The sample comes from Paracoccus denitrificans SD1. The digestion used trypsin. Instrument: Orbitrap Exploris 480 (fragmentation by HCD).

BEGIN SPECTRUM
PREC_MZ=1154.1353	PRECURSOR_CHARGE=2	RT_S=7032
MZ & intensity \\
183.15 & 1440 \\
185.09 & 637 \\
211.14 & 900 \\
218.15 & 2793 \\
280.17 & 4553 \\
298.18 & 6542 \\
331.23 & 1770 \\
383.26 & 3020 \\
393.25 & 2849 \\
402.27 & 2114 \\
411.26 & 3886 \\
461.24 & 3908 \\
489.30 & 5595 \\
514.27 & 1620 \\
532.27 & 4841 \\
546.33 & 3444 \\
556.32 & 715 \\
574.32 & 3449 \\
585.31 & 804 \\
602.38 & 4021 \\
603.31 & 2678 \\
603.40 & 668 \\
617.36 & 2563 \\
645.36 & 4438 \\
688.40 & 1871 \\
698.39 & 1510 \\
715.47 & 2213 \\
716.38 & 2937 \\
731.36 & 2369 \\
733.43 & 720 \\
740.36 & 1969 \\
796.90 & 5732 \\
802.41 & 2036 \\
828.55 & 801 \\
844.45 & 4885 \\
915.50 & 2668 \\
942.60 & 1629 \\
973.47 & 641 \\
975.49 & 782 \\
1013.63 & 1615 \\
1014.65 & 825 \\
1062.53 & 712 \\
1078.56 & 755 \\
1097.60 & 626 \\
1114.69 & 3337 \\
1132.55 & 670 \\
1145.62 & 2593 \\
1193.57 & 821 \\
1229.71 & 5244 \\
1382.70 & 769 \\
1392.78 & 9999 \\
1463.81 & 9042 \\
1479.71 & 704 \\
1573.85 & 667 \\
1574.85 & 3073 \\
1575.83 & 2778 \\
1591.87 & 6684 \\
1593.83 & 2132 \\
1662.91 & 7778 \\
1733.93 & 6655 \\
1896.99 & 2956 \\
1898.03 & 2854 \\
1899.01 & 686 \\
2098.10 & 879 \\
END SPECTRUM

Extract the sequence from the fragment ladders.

The precursor's neutral mass is 2306.256 Da, given m/z 1154.1353 and charge 2+.

y ions, from the C-terminus, starting at water plus a proton (19.018):
y2 218.15: +199.13 = a gap consistent with A + K
y3 331.23: +113.08 = L/I
y4 402.27: +71.04 = A
y5 489.30: +87.03 = S
y6 602.38: +113.08 = L/I
y7 715.47: +113.09 = L/I
y8 828.55: +113.08 = L/I
y9 942.60: +114.05 = N
y10 1013.63: +71.03 = A
y11 1114.69: +101.06 = T
y12 1229.71: +115.02 = D
y13 1392.78: +163.07 = Y
y14 1463.81: +71.03 = A
y15 1591.87: +128.06 = Q
y16 1662.91: +71.04 = A
y17 1733.93: +71.02 = A
y18 1896.99: +163.06 = Y
From the final y ion to the full peptide (MH+): 410.27 = a gap, not read here

The b ions, taken from the N-terminus, build up from a proton (1.007):
b2 211.14: +210.13 = a gap consistent with L/I + P
b3 298.18: +87.04 = S
b4 411.26: +113.08 = L/I
b5 574.32: +163.06 = Y
b6 645.36: +71.04 = A
b8 844.45: +199.09 = a gap consistent with A + Q
b9 915.50: +71.05 = A
b10 1078.56: +163.06 = Y
b11 1193.57: +115.01 = D
b(n) 1479.71: +286.14 = a gap, not read here

From these steps alone: [gap 210.13]SLYAAQAYDTANLLLSAL[gap 199.13]. Mass does not tell L from I, so L stands for either.

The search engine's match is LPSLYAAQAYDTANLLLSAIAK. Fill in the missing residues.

- LP: calculated 210.137, observed 210.13
- AK: calculated 199.132, observed 199.13
Its calculated mass is 2306.252 Da, and the precursor gives 2306.256.

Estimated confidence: 0.99
Peak labels:
m/z 1392.78: y13
m/z 1463.81: y14
m/z 1662.91: y16
m/z 1591.87: y15
m/z 1733.93: y17
m/z 298.18: b3
m/z 489.30: y5
m/z 1229.71: y12
m/z 844.45: b8
m/z 532.27: internal-PSLYA
m/z 280.17: b3-H2O
m/z 645.36: b6
m/z 602.38: y6
m/z 461.24: internal-PSLY
m/z 411.26: b4
m/z 574.32: b5
m/z 546.33: a5
m/z 1114.69: y11
m/z 1574.85: y15-NH3
m/z 383.26: a4
m/z 1896.99: y18
m/z 393.25: b4-H2O
m/z 218.15: y2
m/z 603.31: internal-PSLYAA
m/z 915.50: b9
m/z 1145.62: parent-NH3++
m/z 617.36: a6
m/z 715.47: y7
m/z 402.27: y4
m/z 331.23: y3
m/z 942.60: y9
m/z 1013.63: y10
m/z 698.39: b7-H2O
m/z 183.15: a2
m/z 211.14: b2
m/z 1193.57: b11
m/z 828.55: y8
m/z 1078.56: b10
m/z 556.32: b5-H2O
m/z 1479.71: b14
m/z 1573.85: y15-H2O
m/z 185.09: internal-PS
m/z 1097.60: y21++